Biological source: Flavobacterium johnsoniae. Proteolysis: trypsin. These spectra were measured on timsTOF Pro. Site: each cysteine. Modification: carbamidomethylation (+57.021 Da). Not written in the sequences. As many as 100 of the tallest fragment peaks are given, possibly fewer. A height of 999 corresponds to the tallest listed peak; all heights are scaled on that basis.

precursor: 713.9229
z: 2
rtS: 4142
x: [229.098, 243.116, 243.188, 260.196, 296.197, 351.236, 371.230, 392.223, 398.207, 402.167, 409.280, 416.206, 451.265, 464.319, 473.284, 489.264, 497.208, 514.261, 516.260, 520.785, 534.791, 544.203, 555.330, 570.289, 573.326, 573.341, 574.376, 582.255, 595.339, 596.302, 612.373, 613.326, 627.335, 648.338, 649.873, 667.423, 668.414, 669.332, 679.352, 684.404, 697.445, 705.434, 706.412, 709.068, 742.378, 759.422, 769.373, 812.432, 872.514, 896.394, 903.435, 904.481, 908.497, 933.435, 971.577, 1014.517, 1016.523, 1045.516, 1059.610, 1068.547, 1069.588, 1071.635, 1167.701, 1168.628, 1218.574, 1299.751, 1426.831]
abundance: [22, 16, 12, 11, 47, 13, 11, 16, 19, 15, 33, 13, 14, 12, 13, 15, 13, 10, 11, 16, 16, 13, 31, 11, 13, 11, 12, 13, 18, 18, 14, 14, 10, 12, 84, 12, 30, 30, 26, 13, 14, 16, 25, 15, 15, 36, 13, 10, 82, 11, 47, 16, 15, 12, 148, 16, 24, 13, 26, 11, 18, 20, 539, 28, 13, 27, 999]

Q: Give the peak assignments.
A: 260.196 y2 +LK, 759.422 y7, 872.514 y8 +L, 971.577 y9 +V, 1167.701 y11 +PV, 649.873 y12++ +M, 555.330 b5, 668.414 b6 +L, 534.791 b10++, 243.116 b2-NH3, 1426.831 p, 296.197 int. PVV, 409.280 int. PVVL

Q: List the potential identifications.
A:
  KMPVVLGEVDVLK (confident)